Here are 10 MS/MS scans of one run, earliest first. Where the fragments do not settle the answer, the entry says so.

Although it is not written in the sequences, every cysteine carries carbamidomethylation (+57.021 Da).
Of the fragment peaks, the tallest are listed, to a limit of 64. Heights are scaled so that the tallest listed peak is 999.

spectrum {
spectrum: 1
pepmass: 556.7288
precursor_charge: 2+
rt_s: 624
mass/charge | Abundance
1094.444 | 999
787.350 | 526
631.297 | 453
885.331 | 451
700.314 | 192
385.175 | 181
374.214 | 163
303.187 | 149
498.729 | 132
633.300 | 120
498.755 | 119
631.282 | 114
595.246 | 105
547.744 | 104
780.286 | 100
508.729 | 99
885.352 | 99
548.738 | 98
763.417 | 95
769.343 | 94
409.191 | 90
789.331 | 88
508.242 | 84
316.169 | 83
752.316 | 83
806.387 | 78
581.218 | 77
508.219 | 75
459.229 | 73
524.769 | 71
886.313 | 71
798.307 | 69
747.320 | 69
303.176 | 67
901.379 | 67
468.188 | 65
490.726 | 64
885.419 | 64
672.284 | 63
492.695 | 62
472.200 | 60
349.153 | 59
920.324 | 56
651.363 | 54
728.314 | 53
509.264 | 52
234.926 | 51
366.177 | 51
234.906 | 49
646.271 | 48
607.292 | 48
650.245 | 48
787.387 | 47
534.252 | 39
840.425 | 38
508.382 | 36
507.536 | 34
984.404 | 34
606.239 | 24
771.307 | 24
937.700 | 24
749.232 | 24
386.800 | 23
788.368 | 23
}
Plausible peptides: {"QVSS[+79.9663]PCAQR": "secure, 99%"}
PTMs: phosphorylation on S4
Formula: C40H70N15O18PS
Calculated mass: 1111.4482 Da
Precursor error: -4.6 ppm
Intensity explained: 32%
Cleavages seen: 7 of 8
From protein: SANT and BTB domain regulator of class switch recombination (SANBR, Q6NSI8)
Neutral mass: 1111.443 Da
What each peak is: 303.176 is y2 | 374.214 is y3 | 534.252 is y4 | 631.297 is y5 | 798.307 is y6 | 885.331 is y7 | 984.404 is y8 | 492.695 is y8++ | 700.314 is y6-H3PO4 | 780.286 is y6-H2O | 787.350 is y7-H3PO4 | 920.324 is b8-H2O

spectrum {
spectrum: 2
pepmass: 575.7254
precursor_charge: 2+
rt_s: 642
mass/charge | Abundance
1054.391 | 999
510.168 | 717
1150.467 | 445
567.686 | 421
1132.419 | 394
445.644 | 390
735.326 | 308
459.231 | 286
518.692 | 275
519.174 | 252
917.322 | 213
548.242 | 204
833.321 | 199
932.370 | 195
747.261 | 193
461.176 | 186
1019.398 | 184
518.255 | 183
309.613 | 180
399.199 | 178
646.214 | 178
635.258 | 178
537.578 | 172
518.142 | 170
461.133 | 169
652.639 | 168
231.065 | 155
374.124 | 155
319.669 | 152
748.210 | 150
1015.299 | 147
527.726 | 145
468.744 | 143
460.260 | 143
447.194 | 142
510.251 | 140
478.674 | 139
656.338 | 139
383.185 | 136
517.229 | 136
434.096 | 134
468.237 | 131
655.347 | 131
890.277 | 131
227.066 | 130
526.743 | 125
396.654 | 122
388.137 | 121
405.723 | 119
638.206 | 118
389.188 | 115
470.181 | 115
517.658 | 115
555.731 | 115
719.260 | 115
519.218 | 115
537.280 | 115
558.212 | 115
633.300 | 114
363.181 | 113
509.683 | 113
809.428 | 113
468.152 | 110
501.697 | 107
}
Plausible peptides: {"MSVNSGS[+79.9663]SSSK": "outside chance, 25%", "MSVNS[+79.9663]GSSSSK": "outside chance, 20%", "MSVNSGSSSS[+79.9663]K": "outside chance, 20%", "MSVNSGSSS[+79.9663]SK": "outside chance, 15%"}
Same sequence; the site is what is uncertain.
Neutral mass: 1149.436 Da
What each peak is under the best match: 719.260 is y7 | 932.370 is y9 | 1019.398 is y10 | 519.218 is b5 | 917.322 is b9 | 735.326 is y8-H3PO4 | 501.697 is y10-NH3++ | 526.743 is prec-H3PO4++

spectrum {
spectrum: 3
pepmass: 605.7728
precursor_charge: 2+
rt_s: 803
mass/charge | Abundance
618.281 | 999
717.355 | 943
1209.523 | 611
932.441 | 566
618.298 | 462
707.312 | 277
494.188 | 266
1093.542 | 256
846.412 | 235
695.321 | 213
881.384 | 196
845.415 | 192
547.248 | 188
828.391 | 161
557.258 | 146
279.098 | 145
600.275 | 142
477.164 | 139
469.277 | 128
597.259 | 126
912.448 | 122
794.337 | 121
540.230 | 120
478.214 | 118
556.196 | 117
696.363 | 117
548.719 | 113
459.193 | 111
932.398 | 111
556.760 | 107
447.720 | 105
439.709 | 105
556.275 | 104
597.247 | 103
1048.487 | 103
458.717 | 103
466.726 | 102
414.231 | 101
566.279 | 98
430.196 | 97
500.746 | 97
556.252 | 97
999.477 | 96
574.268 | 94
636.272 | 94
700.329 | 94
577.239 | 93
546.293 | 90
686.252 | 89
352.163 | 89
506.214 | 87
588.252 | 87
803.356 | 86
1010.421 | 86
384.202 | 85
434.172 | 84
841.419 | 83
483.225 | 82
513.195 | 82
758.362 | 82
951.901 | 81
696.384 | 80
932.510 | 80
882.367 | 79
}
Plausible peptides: {"YDSQVAEENR": "secure, 99%"}
PTMs: none
Formula: C49H75N15O21
Calculated mass: 1209.5262 Da
Precursor error: +4.0 ppm
Intensity explained: 39%
Cleavages seen: 5 of 9
From protein: mRNA-capping enzyme (RNGTT, O60942)
Neutral mass: 1209.531 Da
What each peak is: 547.248 is y4 | 618.281 is y5 | 717.355 is y6 | 845.415 is y7 | 932.441 is y8 | 466.726 is y8++ | 279.098 is b2 | 494.188 is b4 | 600.275 is y5-H2O | 700.329 is y6-NH3 | 828.391 is y7-NH3 | 477.164 is b4-NH3 | 597.259 is prec-NH3++ | 430.196 is int DSQV

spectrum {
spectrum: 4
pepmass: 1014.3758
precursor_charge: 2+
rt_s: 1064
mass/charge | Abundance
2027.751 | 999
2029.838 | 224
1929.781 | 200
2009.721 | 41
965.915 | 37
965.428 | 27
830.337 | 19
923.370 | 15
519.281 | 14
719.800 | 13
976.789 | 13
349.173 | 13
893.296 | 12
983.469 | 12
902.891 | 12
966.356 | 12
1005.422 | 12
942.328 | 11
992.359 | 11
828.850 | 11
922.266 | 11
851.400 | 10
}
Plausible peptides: {"S[+79.9663]RVVSDADDSDS[+79.9663]DAVSDK": "outside chance, 15%", "S[+79.9663]RVVSDADDS[+79.9663]DSDAVSDK": "outside chance, 15%", "SRVVS[+79.9663]DADDS[+79.9663]DSDAVSDK": "outside chance, 10%", "SRVVS[+79.9663]DADDSDS[+79.9663]DAVSDK": "outside chance, 10%"}
Same sequence; the site is what is uncertain.
Neutral mass: 2026.737 Da
What each peak is under the best match: 349.173 is y3 | 519.281 is y5 | 2027.751 is prec

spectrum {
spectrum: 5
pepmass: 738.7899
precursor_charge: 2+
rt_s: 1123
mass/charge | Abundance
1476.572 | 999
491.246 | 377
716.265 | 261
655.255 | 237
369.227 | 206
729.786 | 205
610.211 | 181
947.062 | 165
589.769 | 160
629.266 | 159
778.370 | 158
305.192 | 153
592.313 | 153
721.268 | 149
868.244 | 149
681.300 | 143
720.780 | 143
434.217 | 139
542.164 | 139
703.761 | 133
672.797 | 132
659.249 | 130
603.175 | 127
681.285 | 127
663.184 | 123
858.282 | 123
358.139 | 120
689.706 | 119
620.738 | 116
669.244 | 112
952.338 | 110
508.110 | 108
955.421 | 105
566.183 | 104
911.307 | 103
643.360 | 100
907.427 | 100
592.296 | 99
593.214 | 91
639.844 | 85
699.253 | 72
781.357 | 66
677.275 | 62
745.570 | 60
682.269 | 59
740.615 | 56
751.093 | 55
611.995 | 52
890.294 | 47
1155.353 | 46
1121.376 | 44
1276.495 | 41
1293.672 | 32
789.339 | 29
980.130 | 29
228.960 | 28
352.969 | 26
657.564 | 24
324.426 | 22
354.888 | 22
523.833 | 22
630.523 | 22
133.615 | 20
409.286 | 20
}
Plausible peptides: {"NSSS[+79.9663]NEWTGETGK": "uncertain, 40%", "NSS[+79.9663]SNEWTGETGK": "outside chance, 35%", "NS[+79.9663]SSNEWTGETGK": "outside chance, 25%"}
Same sequence; the site is what is uncertain.
From protein: Rho guanine nucleotide exchange factor TIAM2 (TIAM2, Q8IVF5)
Neutral mass: 1475.565 Da
What each peak is under the best match: 434.217 is y4 | 491.246 is y5 | 592.296 is y6 | 778.370 is y7 | 907.427 is y8 | 358.139 is b4-H3PO4 | 868.244 is b7-NH3 | 1155.353 is b10-NH3 | 729.786 is prec-H2O++ | 1476.572 is prec

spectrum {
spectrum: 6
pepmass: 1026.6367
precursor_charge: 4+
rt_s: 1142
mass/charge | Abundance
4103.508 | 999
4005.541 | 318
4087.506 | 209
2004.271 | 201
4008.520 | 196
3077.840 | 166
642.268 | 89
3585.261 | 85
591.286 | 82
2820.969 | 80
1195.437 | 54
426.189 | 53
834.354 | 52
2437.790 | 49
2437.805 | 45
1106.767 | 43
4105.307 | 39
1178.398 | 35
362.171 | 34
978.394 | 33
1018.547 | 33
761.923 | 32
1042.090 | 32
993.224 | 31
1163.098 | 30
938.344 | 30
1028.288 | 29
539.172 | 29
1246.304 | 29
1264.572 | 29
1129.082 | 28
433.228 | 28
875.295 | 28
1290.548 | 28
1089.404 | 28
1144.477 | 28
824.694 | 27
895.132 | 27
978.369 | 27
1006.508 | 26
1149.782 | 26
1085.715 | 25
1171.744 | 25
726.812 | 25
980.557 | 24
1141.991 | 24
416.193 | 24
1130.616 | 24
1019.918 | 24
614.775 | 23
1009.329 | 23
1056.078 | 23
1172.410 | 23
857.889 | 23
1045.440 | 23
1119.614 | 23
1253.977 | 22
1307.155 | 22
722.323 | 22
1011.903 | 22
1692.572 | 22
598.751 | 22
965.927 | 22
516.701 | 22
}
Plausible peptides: {"HNSDAHSTTSSASPAQSPCYSNQS[+79.9663]DDGS[+79.9663]DTEMASGSNR": "outside chance, 20%", "HNSDAHSTTSSASPAQSPCYSNQS[+79.9663]DDGSDT[+79.9663]EMASGSNR": "outside chance, 20%", "HNSDAHSTTSSASPAQSPCYSNQSDDGS[+79.9663]DT[+79.9663]EMASGSNR": "outside chance, 20%", "HNSDAHSTTSSASPAQSPCYS[+79.9663]NQSDDGS[+79.9663]DTEMASGSNR": "outside chance, 5%"}
Same sequence; the site is what is uncertain.
Neutral mass: 4102.518 Da
What each peak is under the best match: 591.286 is y6 | 722.323 is y7 | 426.189 is y8++ | 1009.329 is y18++ | 2437.790 is y21 | 2820.969 is y25 | 598.751 is b12++ | 642.268 is b13++ | 1144.477 is b22++ | 938.344 is b26+++ | 1171.744 is b32+++ | 1195.437 is b33+++ | 416.193 is y4-NH3 | 834.354 is y8-NH3 | 4103.508 is prec

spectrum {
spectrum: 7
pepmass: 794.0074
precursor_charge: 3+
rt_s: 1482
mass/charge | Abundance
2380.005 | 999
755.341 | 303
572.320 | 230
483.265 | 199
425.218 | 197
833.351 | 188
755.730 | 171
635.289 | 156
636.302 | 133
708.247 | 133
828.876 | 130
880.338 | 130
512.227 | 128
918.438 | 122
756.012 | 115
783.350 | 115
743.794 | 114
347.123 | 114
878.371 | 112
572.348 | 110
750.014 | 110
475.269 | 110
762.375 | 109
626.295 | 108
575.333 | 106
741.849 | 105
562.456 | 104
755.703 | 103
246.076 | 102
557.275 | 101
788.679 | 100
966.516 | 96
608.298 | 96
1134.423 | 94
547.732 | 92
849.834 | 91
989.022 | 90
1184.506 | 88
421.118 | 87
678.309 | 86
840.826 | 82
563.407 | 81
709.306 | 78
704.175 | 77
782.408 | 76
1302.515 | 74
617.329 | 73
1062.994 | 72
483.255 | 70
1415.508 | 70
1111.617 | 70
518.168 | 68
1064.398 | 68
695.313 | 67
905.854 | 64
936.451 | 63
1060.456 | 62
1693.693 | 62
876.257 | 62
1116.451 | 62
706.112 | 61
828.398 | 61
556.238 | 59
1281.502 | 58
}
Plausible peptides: {"EHYPVSS[+79.9663]PSS[+79.9663]PSPPAQPGGVSR": "outside chance, 25%", "EHYPVSSPSS[+79.9663]PS[+79.9663]PPAQPGGVSR": "outside chance, 15%", "EHYPVSSPS[+79.9663]S[+79.9663]PSPPAQPGGVSR": "outside chance, 15%", "EHYPVSS[+79.9663]PSSPS[+79.9663]PPAQPGGVSR": "outside chance, 10%"}
Same sequence; the site is what is uncertain.
Neutral mass: 2379.000 Da
What each peak is under the best match: 475.269 is y5 | 572.320 is y6 | 483.265 is y10++ | 626.295 is b5 | 880.338 is b7 | 1064.398 is b9 | 1415.508 is b12 | 708.247 is b12++ | 840.826 is b15++ | 741.849 is y15-H2O++ | 828.876 is y17-H3PO4++ | 608.298 is b5-H2O | 695.313 is b6-H2O | 2380.005 is prec

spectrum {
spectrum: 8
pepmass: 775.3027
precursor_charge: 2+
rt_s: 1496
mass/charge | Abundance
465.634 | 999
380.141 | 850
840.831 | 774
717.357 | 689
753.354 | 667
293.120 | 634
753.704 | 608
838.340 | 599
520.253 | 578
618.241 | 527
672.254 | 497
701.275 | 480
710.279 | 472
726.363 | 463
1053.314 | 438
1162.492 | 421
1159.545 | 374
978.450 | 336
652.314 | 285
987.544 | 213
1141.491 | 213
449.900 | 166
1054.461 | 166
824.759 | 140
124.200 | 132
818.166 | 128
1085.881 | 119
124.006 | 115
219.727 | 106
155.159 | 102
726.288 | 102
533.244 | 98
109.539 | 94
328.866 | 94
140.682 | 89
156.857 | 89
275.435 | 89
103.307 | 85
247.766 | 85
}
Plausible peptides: {"YESS[+79.9663]SYTDQFSR": "outside chance, 35%", "YESSS[+79.9663]YTDQFSR": "outside chance, 30%", "YES[+79.9663]SSYTDQFSR": "outside chance, 15%", "YESSSY[+79.9663]TDQFSR": "outside chance, 10%"}
Same sequence; the site is what is uncertain.
From protein: Tight junction protein 1 (TJP1, Q07157)
Neutral mass: 1548.591 Da
What each peak is under the best match: 652.314 is y5 | 753.354 is y6 | 380.141 is b3 | 520.253 is y4-NH3

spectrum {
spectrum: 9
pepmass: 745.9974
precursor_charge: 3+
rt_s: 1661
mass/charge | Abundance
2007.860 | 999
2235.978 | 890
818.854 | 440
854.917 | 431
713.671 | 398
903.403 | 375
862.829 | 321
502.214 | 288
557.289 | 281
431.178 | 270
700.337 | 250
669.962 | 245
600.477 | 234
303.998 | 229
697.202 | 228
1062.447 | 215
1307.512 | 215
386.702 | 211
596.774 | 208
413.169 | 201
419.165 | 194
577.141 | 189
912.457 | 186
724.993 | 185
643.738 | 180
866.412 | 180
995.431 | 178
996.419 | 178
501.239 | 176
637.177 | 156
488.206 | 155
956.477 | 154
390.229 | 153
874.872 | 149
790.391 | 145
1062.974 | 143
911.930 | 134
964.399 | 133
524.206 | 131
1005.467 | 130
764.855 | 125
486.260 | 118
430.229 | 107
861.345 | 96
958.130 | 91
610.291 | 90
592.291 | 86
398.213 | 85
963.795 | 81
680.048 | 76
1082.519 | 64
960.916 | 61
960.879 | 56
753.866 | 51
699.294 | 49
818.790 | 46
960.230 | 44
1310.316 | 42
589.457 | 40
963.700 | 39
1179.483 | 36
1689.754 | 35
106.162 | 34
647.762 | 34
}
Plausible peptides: {"LDSDAVNTIESQSVS[+79.9663]PDHNK": "favoured, 65%", "LDSDAVNTIESQS[+79.9663]VSPDHNK": "outside chance, 15%", "LDSDAVNTIES[+79.9663]QSVSPDHNK": "outside chance, 10%"}
Same sequence; the site is what is uncertain.
From protein: tRNA dimethylallyltransferase (TRIT1, Q9H3H1)
Neutral mass: 2234.970 Da
What each peak is under the best match: 398.213 is y3 | 610.291 is y5 | 1307.512 is y11 | 903.403 is y16++ | 960.916 is y17++ | 2007.860 is y18 | 431.178 is b4 | 502.214 is b5 | 911.930 is y17-H3PO4++ | 995.431 is y18-H2O++ | 413.169 is b4-H2O | 2235.978 is prec

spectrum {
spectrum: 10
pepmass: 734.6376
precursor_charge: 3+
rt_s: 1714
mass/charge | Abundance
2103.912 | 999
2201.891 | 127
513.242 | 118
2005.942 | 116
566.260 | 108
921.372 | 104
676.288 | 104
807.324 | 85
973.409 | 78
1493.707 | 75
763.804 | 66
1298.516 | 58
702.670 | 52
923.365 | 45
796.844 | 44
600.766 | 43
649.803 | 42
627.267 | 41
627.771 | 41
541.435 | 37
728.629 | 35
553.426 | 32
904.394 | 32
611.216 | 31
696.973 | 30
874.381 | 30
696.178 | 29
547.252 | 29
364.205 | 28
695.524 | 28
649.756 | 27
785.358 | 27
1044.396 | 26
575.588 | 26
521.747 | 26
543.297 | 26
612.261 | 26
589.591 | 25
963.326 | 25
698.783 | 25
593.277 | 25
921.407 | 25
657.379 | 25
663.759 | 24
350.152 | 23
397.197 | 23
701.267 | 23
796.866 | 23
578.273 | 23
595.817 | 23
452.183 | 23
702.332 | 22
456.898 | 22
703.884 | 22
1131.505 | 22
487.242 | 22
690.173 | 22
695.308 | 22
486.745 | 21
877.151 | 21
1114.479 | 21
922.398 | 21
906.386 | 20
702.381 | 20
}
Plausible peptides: {"SRDAT[+79.9663]PPVS[+79.9663]PINMEDQER": "uncertain, 55%", "S[+79.9663]RDATPPVS[+79.9663]PINMEDQER": "outside chance, 30%"}
Same sequence; the site is what is uncertain.
From protein: Transcription factor JunB (JUNB, P17275)
Neutral mass: 2200.891 Da
What each peak is under the best match: 547.252 is y4 | 676.288 is y5 | 807.324 is y6 | 921.372 is y7 | 1131.505 is y9 | 566.260 is y9++ | 1298.516 is y10 | 649.756 is y10++ | 611.216 is b5 | 904.394 is b8 | 763.804 is b13++ | 452.183 is y7-H2O++ | 1114.479 is y9-NH3 | 600.766 is y10-H3PO4++ | 1493.707 is y13-H3PO4 | 513.242 is b5-H3PO4 | 973.409 is b9-H3PO4 | 728.629 is prec-H2O+++ | 2201.891 is prec

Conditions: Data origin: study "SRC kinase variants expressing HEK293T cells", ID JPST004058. The sample was sourced from Homo sapiens. Conditions of this sample: strain: HEK293T; material: cell lysate; extract: TiO2 phosphopeptide enrichment. Proteins were cut into peptides with trypsin.